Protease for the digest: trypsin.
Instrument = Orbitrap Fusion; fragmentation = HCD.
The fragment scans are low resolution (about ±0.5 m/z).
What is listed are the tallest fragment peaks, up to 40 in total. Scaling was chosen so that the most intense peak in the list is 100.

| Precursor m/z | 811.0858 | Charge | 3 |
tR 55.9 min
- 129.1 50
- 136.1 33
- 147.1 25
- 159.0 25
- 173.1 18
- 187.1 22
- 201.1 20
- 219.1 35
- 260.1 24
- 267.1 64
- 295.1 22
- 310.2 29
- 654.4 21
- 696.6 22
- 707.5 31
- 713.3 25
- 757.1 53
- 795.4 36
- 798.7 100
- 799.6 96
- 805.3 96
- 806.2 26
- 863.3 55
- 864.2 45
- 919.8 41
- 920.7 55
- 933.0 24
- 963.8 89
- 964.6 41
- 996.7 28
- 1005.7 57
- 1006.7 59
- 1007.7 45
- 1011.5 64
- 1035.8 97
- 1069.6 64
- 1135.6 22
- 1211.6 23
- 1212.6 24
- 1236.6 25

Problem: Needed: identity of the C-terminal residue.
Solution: Lysine, symbol K.

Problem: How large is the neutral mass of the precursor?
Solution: 2430.236 Da, from (m/z − 1.00728) × 3.

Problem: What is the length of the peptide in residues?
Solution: 20 residues.

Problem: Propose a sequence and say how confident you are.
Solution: YMQGLKELKESLSEVEEKYK (secure)

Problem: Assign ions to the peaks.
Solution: 805.3: parent-H2O^3 | 1011.5: y(8) | 267.1: a(2) | 1069.6: y(18)^2 | 757.1: y(19)^3 | 129.1: y(1)-H2O | 919.8: y(15)^2 | 795.4: y(6) | 136.1: immonium Y | 310.2: y(2) | 147.1: y(1) | 713.3: y(18)^3 | 933.0: b(16)^2 | 1211.6: y(10) | 696.6: y(5) | 295.1: b(2) | 654.4: b(11)^2

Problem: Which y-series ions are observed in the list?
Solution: y1, y2, y5, y6, y8, y10, y15, y18 and y19.

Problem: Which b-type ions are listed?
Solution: b2, b11 and b16.

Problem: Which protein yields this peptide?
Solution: Leucine-rich repeat flightless-interacting protein 2 (Lrrfip2, A0A668KLE1), residues 362 to 381.